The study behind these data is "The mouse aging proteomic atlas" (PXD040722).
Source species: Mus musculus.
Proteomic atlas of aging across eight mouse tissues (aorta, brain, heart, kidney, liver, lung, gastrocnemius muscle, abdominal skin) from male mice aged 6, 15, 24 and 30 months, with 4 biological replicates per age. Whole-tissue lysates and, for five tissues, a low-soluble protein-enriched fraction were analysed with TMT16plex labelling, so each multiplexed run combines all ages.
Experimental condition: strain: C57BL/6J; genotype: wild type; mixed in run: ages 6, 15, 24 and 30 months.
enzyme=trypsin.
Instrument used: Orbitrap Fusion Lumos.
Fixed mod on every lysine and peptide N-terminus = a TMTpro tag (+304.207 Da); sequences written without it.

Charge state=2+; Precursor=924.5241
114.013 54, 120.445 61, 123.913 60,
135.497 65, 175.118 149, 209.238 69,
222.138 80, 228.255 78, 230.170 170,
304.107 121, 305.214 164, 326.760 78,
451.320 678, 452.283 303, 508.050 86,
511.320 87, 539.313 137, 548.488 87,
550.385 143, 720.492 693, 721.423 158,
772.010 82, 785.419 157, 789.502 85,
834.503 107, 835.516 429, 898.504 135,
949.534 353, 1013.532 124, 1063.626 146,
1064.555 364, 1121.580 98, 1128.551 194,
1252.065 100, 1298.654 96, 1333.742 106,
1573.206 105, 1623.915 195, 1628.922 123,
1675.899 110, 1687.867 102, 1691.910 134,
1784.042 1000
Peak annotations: {"451.320": "y1 +K", "550.385": "y2 +V", "720.492": "y4 +GI", "835.516": "y5 +N(deam)", "1063.626": "y7 +ID", "452.283": "b1 +F", "539.313": "b2 +S", "785.419": "b4 +M(ox)V", "898.504": "b5 +I", "1013.532": "b6 +D", "1128.551": "b7 +N(deam)", "1298.654": "b9 +GI", "721.423": "b4-64", "834.503": "b5-64", "949.534": "b6-64", "1064.555": "b7-64", "1121.580": "b8-64", "511.320": "a2", "305.214": "whole tag"}
Sequences that fit:
- FSM(ox)VIDN(deam)GIVK (prob. 99%)
Modified residues: oxidation on M3 and deamidation on N7
Precursor error: -1.3 ppm
Matched intensity: 58%
Bonds covered: 8 of 10
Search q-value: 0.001
Organism: Mus musculus
Observed mass: 1847.034 Da